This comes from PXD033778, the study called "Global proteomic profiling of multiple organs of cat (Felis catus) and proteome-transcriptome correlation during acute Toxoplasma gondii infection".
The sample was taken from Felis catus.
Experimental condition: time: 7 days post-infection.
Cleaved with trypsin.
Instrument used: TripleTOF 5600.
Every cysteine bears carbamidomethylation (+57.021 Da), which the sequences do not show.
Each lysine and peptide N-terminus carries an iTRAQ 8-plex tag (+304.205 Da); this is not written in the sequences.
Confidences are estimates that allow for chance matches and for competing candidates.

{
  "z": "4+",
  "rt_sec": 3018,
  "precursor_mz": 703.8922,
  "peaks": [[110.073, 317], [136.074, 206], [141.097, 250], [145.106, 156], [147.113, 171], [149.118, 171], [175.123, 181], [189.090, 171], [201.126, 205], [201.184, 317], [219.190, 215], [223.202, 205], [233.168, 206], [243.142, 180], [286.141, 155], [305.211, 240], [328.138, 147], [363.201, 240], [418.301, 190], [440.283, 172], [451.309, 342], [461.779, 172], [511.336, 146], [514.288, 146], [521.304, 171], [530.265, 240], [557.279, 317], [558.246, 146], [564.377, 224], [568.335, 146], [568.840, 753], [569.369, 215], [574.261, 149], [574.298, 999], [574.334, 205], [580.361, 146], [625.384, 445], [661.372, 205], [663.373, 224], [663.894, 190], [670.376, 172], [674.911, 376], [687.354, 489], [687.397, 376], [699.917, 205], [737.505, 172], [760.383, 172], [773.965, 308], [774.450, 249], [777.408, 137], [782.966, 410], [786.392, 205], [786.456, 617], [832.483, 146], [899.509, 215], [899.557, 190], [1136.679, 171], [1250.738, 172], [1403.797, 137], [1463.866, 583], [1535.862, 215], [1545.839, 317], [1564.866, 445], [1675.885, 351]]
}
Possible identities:
1. KGQVDLVDTMAFLVIPNSTR	very likely
PTMs: only the fixed ones
Mass error: -13.5 ppm
Cleavages seen: 9 of 19
Taxon: Felis catus
Stretches of unproven order: G2-V4, V7-D8, M10-L13, V14-I15, P16-N17, S18-R20
Peak annotations:
574.298,y5+
568.840,b5++
786.456,y7+
1463.866,b8+
625.384,b6++
782.966,b9++
557.279,y5-NH3+
1545.839,y14-H2O+
773.965,b9-H2O++
774.450,b9-NH3++
305.211,intact tag
363.201,y3+
737.505,b1+
1136.679,b5+
511.336,b4++